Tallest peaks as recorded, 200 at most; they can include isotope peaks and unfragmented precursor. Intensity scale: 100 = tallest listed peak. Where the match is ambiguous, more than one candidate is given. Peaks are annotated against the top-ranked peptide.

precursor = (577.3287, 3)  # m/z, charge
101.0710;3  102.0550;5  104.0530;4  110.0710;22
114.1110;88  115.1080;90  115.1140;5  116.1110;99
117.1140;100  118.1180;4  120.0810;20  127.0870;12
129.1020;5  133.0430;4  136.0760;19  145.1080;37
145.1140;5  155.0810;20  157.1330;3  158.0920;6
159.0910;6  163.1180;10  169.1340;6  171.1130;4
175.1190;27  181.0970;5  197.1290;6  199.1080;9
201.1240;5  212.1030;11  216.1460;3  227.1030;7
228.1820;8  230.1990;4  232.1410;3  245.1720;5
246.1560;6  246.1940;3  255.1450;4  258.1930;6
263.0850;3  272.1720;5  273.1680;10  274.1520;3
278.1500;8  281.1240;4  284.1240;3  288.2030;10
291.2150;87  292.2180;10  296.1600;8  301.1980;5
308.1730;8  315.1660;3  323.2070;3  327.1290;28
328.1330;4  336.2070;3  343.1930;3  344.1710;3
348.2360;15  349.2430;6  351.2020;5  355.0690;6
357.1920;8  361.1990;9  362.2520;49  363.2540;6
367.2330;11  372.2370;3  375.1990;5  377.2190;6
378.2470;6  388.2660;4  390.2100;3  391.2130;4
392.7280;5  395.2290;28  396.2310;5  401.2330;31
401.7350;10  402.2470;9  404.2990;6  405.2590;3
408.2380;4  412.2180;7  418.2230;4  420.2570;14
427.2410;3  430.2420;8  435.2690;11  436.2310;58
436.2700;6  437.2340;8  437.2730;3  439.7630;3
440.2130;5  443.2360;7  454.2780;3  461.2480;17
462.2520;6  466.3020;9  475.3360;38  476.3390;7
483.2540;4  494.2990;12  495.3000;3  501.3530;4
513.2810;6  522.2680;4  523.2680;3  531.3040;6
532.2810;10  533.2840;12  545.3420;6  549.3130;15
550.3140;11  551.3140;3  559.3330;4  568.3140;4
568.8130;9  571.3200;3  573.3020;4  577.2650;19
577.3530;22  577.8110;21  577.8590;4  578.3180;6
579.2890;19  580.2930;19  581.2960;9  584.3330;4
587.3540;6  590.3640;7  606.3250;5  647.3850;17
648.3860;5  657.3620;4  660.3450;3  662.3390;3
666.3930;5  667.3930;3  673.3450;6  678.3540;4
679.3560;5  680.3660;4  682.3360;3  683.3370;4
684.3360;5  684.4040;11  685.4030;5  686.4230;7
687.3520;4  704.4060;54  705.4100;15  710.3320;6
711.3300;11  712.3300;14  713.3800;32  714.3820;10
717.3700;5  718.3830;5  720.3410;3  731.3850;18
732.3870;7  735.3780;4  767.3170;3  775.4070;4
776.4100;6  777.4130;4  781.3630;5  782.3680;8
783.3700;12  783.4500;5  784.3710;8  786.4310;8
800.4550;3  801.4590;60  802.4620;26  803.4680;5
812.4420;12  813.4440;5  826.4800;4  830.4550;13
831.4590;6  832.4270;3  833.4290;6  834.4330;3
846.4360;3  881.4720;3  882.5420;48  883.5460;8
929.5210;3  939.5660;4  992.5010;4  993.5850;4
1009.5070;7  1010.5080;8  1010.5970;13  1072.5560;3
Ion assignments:
reporter 117.1140
reporter 116.1110
reporter 115.1080
reporter 114.1110
y1 291.2150
y7 801.4590
b2 436.2310
y6 704.4060
y2 362.2520
y3 475.3360
cleaved tag 145.1080
b5-H2O 713.3800
y7++ 401.2330
internal PPTV 395.2290
internal PGGD 327.1290
a6 802.4620
immonium Y 136.0760
b5 731.3850
y5 647.3850
y6 iso1 705.4100
b6 830.4550
b3 533.2840
b6-H2O 812.4420
internal PPTVV 494.2990
internal PGG 212.1030
b5-H2O iso1 714.3820
y7++ iso1 401.7350
y1 iso1 292.2180
b2 iso1 437.2340
internal PPT-H2O 278.1500
b1 308.1730
internal PPT 296.1600
y4 590.3640
y3 iso1 476.3390
b5 iso1 732.3870
y2 iso1 363.2540
b6 iso1 831.4590
b6-H2O iso1 813.4440
y5 iso1 648.3860
reporter 115.1140
internal PGGDL 440.2130
internal PPTV iso1 396.2310
a6 iso1 803.4680
y7-H2O 783.4500
a2 408.2380
internal PGGD iso1 328.1330
reporter iso1 118.1180
b2-H2O 418.2230
immonium Q 101.0710
b7 929.5210
internal PPTVV iso1 495.3000
p-H2O+++ 571.3200
Peptide: [+144.1021]-YQPPTVVPGGDLAK[+144.1021]
Probability correct: 99%
PTMs: an iTRAQ 4-plex tag on the N-terminus and an iTRAQ 4-plex tag on K14 | Molecular formula: C74[13C]6H128N18[15N]2O22 | Precursor mass error: -0.7 ppm | Share of listed intensity explained: 53% | Bond coverage: 12 of 13 | Stretches of unproven order: P4-T5

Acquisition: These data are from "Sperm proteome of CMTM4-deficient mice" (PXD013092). Biological source: Mus musculus. Sample conditions: material: sperm; itraq mix: Cmtm4 knockout and wild type. Peptides were produced with trypsin as the protease. Which instrument? Q Exactive.